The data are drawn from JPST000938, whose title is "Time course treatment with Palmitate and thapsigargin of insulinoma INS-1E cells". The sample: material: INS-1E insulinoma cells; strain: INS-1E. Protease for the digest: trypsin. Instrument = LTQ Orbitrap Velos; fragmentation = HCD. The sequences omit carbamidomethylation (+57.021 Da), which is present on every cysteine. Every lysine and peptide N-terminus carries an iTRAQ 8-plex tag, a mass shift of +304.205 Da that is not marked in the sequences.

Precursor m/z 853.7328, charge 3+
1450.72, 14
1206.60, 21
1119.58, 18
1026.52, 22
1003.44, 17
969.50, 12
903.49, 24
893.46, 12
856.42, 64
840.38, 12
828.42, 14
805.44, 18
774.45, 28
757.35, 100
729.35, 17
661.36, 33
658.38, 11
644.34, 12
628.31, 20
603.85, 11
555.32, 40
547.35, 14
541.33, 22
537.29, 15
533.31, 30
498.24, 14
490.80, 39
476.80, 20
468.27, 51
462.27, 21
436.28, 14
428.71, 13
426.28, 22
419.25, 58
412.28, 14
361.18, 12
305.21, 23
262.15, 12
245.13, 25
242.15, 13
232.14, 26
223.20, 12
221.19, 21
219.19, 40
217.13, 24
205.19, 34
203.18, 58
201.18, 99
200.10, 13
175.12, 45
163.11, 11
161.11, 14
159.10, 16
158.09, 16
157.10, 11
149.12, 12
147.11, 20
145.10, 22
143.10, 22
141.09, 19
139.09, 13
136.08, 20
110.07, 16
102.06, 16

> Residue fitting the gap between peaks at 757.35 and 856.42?
The gap equals 99.07 and corresponds to valine (V), which has a residue mass of 99.07.

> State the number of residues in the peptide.
20 residues in total.

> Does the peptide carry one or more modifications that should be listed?
None.

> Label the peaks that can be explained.
y(1) 175.12; y(2) 232.14; y(3) 361.18; y(4) 498.24; y(7) 840.38; y(8) 1003.44; b(1) 468.27; b(2) 628.31; b(3) 757.35; b(4) 856.42; b(5) 969.50; b(6) 1026.52; y(1)-NH3 158.09; a(3) 729.35; a(4) 828.42; int. GAA 200.10; int. LGA 242.15; Imm-E 102.06; Imm-H 110.07; Imm-Y 136.08; whole tag 305.21

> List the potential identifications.
YCEVLGAAATTDYNNNHEGR
How sure: 99%